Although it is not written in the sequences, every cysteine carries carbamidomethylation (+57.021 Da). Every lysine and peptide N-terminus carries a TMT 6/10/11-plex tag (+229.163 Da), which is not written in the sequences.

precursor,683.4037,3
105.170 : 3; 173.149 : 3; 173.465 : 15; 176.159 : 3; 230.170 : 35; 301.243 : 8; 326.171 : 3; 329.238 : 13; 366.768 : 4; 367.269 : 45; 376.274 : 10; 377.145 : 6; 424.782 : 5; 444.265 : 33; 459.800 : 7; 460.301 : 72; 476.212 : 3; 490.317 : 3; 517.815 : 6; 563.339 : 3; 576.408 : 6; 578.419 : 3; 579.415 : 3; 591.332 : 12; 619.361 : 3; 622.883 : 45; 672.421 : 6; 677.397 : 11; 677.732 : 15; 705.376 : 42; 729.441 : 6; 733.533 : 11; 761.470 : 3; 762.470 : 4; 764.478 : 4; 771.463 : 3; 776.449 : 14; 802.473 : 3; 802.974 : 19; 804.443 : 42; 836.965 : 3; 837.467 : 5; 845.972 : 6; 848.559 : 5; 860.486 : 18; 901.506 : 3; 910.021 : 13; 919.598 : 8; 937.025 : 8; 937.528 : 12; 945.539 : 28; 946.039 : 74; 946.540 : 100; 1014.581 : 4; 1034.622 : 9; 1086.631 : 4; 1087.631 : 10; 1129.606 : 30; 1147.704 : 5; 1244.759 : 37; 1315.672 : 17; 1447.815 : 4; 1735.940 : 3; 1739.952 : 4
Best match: VDFNVPLDADKK - 99%
Explained intensity: 64%
Cleavages seen: 11 of 11
Species: Chaetomium thermophilum
Annotation:
230.170: whole tag
301.243: a1
326.171: PLD internal
329.238: b1
367.269: y2 2+
376.274: y1
377.145: DFN internal
424.782: y3 2+
444.265: b2
460.301: y4 2+
476.212: DFNV internal
517.815: y5 2+
563.339: a3
591.332: b3
622.883: y7 2+
672.421: y8 2+
677.397: parent-H2O 3+
677.732: parent-NH3 3+
705.376: b4
729.441: y9 2+
733.533: y2
776.449: a5
802.974: y10 2+
804.443: b5
836.965: b11 2+
837.467: b11 2+ M+1
848.559: y3
860.486: y11 2+
919.598: y4
1014.581: b7
1034.622: y5
1129.606: b8
1147.704: y6
1244.759: y7
1315.672: b10

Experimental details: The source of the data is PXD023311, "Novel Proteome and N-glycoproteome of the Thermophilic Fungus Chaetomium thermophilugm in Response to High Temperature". Source organism: Thermochaetoides thermophila. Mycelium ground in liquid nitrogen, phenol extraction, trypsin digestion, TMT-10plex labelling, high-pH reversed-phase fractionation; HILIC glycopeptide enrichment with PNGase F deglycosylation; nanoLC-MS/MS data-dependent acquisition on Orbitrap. Recorded for this sample: strain: CGMCC 3.17990; material: mycelium; medium: CCM medium; time: 3 days growth; temperature: 30, 50 and 55 °C mixed in one TMT set; fraction: 4. Proteins were cut into peptides with trypsin. Fragmentation was carried out by HCD, with Q Exactive Plus as the instrument.